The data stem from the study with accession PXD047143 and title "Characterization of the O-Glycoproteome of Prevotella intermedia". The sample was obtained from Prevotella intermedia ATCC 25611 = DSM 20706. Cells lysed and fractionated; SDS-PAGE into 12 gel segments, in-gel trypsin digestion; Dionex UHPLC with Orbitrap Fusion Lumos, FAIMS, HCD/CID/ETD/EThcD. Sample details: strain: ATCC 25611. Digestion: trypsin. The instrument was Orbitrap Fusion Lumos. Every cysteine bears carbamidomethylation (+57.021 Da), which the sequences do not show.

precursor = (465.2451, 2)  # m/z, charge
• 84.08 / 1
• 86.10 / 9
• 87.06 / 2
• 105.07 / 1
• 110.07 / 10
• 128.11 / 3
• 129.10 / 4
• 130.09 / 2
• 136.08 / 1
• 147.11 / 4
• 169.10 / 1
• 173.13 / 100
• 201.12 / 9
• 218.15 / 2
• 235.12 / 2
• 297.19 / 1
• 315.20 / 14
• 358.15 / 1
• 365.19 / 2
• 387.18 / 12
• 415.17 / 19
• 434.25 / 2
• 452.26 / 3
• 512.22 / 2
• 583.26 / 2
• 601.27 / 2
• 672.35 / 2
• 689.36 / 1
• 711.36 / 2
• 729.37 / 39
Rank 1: SIGGYHPAK (99%)
Modified residues: none; Chemical formula: C42H64N12O12; Theoretical neutral mass: 928.4767 Da; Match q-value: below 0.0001; Residues the ladder does not order: S1-I2, G4-Y5
Interpreted peaks: 147.11: y1 +K, 218.15: y2 +A, 315.20: y3 +P, 452.26: y4 +H, 672.35: y6 +GY, 729.37: y7 +G, 365.19: y7 2+, 201.12: b2 +SI, 129.10: y1-H2O, 130.09: y1-NH3, 297.19: y3-H2O, 434.25: y4-H2O, 173.13: a2, 169.10: internal-PA, 235.12: internal-HP, 358.15: internal-GYH, 415.17: internal-GGYH, 84.08: K-NH3 immonium, 86.10: L/I immonium, 110.07: H immonium, 136.08: Y immonium